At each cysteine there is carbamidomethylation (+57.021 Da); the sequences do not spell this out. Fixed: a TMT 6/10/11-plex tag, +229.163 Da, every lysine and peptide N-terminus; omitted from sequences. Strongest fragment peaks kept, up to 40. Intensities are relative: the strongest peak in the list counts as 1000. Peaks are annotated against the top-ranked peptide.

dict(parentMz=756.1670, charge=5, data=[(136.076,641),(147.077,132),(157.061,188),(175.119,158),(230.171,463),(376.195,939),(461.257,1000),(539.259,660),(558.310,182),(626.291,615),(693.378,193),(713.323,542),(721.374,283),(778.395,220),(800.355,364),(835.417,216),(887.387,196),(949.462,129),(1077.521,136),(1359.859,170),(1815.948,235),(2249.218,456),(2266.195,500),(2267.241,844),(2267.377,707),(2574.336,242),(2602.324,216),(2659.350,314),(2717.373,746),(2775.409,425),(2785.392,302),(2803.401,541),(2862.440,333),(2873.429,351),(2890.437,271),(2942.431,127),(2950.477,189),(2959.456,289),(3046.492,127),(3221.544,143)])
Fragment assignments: 175.12 [y1 +R], 376.20 [y4 +GSG], 539.26 [y5 +Y], 626.29 [y6 +S], 713.32 [y7 +S], 800.36 [y8 +S], 887.39 [y9 +S], 461.26 [b3 +SSG], 558.31 [b4 +P], 721.37 [b5 +Y], 778.40 [b6 +G], 835.42 [b7 +G], 949.46 [b9 +GG], 1077.52 [b10 +Q], 1815.95 [b14], 2803.40 [b24], 2890.44 [b25 +S], 2785.39 [b24-H2O], 2959.46 [b26-H2O], 3046.49 [b27-H2O], 3221.54 [b29-NH3], 693.38 [a5], 2775.41 [a24], 2862.44 [a25], 136.08 [imm(Y)], 230.17 [intact tag]
Leading candidate: SSGPYGGGGQYFAKPQNQGGYGVSSSSSSYGSGR
P(correct): 0.90
Mods: only the fixed ones
Molecular formula: C157[13C]8H244N44[15N]2O56
Calculated monoisotopic mass: 3775.7868 Da
Precursor error: +3.1 ppm
Matched intensity: 65%
Cleavages seen: 16 of 33
Protein: Heterogeneous nuclear ribonucleoprotein A1-like 2 (HNRNPA1L2, Q32P51)
Species: Homo sapiens
Neutral mass: 3775.799 Da
Order taken from the database: S1-G3, Y11-K14, P15-S24, G31-G33

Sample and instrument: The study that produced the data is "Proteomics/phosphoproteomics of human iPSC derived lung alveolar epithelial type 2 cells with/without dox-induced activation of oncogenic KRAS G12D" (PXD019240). Biological source: Homo sapiens. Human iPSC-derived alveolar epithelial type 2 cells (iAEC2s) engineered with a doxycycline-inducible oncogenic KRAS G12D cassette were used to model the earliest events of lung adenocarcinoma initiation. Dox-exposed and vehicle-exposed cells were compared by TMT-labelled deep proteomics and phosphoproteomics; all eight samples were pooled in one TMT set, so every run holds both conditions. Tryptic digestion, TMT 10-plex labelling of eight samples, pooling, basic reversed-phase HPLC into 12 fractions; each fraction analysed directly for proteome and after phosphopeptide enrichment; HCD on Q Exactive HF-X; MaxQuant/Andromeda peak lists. Recorded for this sample: strain: iPSC line with NKX2-1 GFP and SFTPC tdTomato reporters; material: iPSC-derived alveolar epithelial type 2 cells; genotype: doxycycline-inducible KRAS G12D in AAVS1; extract: whole proteome; tmt mix: doxycycline vs vehicle. The protease here was trypsin. Instrument for these spectra: Q Exactive HF-X. Peaks come from MaxQuant's processed lists, in which most multiply charged fragments are given as 1+.